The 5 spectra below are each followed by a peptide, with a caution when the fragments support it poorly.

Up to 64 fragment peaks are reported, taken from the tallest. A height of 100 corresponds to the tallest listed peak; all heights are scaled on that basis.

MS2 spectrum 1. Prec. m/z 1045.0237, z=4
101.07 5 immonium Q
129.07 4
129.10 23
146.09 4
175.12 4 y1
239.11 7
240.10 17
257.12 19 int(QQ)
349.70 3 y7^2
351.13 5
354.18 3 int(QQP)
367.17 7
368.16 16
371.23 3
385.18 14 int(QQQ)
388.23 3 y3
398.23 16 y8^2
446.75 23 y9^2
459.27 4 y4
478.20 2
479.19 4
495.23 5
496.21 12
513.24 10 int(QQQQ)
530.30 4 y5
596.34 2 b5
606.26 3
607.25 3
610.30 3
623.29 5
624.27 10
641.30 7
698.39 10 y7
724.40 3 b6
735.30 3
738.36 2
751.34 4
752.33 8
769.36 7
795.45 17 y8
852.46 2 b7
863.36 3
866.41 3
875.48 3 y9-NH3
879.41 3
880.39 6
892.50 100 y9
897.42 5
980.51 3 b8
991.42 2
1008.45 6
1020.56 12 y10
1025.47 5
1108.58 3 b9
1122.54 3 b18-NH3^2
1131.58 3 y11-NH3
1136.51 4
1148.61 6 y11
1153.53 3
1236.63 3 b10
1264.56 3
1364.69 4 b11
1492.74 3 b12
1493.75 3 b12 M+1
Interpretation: LKPQQ[+0.9840]QQQQQQQQQQQQQQQQQQQQQPPPAAANVR [weak]; alternatively LKPQ[+0.9840]QQQQQQQQQQQQQQQQQQQQQQPPPAAANVR [weak]
Taxon: Homo sapiens

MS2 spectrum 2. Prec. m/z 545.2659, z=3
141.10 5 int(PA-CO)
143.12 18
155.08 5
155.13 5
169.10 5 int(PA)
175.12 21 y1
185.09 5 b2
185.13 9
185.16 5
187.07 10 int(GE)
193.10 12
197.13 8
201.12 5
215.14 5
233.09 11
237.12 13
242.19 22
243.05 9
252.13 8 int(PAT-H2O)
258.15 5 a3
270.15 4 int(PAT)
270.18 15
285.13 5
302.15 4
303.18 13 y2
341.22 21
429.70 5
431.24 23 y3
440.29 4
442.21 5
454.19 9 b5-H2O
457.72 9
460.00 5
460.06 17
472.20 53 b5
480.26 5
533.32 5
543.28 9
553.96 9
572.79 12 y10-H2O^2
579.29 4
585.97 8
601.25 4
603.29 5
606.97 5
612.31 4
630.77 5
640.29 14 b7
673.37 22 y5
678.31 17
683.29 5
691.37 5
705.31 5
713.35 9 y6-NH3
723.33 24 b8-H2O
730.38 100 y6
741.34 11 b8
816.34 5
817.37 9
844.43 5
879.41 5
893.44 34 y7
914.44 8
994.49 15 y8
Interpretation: PSTGEPATYGELQQR [very strong]
Modified residues: none
Cleavages seen: 9 of 14
Taxon: Homo sapiens

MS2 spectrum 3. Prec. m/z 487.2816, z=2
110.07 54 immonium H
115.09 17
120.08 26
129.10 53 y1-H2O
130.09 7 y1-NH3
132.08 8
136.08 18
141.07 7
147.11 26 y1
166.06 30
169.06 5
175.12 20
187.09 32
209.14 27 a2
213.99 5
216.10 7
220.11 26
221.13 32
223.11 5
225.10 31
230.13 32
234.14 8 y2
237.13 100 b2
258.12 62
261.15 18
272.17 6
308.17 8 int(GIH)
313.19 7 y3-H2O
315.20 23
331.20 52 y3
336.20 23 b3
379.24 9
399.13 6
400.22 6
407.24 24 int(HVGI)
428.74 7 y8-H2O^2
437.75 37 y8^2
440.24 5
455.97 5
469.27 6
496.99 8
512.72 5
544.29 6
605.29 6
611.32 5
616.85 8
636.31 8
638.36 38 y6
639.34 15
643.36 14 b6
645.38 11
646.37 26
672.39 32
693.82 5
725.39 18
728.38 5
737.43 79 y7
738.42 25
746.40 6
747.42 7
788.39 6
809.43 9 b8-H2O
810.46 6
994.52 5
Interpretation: VHVGIHPSK [very strong]
Modified residues: none
Cleavages seen: 6 of 8

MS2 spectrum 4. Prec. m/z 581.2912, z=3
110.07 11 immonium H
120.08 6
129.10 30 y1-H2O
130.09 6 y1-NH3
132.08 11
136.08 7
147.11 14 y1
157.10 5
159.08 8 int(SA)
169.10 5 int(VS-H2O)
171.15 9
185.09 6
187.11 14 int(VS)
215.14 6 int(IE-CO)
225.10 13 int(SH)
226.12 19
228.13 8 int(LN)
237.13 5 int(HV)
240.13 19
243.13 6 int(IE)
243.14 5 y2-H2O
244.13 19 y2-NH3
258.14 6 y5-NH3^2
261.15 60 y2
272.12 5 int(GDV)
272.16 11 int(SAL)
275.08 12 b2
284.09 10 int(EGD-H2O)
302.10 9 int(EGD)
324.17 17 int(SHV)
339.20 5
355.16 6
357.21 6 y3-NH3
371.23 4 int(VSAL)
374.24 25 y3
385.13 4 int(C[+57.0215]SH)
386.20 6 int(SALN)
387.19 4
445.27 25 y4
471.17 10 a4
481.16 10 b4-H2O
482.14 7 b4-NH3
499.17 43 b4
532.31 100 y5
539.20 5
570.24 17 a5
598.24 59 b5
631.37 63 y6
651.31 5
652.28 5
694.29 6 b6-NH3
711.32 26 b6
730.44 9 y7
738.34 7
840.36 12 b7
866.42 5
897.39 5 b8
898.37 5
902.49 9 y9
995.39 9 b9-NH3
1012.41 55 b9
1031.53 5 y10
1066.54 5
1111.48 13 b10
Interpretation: NC[+57.0215]SHVIEGDVVSALNK [very strong]
Modified residues: carbamidomethylation on C2
Cleavages seen: 13 of 15
Taxon: Homo sapiens

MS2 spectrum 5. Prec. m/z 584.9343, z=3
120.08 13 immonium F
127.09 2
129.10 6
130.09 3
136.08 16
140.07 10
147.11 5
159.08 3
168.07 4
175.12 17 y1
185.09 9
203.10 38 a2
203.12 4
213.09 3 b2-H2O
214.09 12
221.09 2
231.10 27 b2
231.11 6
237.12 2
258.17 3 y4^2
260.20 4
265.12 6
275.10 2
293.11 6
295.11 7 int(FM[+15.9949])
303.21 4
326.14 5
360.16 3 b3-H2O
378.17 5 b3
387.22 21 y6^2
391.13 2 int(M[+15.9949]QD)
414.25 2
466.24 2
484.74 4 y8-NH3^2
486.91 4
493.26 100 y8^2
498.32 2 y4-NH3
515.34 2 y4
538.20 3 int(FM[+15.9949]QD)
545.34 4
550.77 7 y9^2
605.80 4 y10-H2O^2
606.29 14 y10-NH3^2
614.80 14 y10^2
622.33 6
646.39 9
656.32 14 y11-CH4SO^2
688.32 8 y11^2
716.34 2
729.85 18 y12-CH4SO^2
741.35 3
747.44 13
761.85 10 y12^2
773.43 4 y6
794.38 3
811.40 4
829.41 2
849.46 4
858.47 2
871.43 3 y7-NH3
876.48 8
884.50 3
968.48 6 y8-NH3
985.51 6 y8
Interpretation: TEFM[+15.9949]QDPDEEALRR [very strong]
Modified residues: oxidation on M4
Cleavages seen: 8 of 13
Taxon: Homo sapiens

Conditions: Sample source (organism): Homo sapiens. Fragmentation = HCD.